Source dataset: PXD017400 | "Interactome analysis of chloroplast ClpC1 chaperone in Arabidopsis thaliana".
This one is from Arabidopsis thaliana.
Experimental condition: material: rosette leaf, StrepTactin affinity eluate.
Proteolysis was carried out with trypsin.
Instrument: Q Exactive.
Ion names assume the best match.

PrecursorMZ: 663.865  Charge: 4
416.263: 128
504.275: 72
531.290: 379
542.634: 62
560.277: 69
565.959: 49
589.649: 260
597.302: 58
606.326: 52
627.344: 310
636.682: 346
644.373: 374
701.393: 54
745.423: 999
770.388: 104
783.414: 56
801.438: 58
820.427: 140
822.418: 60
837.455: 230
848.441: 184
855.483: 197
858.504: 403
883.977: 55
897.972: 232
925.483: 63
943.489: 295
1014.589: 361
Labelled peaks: y3 +QLR 416.263; y4 +D 531.290; y5 +I 644.373; y6 +T 745.423; y7 +I 858.504; y9 +GV 1014.589; y15^2+ 855.483; y23^3+ 837.455; b10 943.489; b15^2+ 770.388; b17^2+ +VG 848.441; b17^3+ 565.959; b18^2+ +V 897.972; b19^3+ +I 636.682; y5-17 627.344; b10-18 925.483; internal PQQDK 597.302
Likeliest peptide: AAGVEKGSKDPQQDKVGVITIDQLR [90%]
PTMs: none; Elemental formula: C113H194N34O39; Calculated mass: 2651.4242 Da; Backbone bonds with an ion: 10 of 24; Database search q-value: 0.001; Order not shown by the fragments: G3-D10, P11-K15, Q23-R25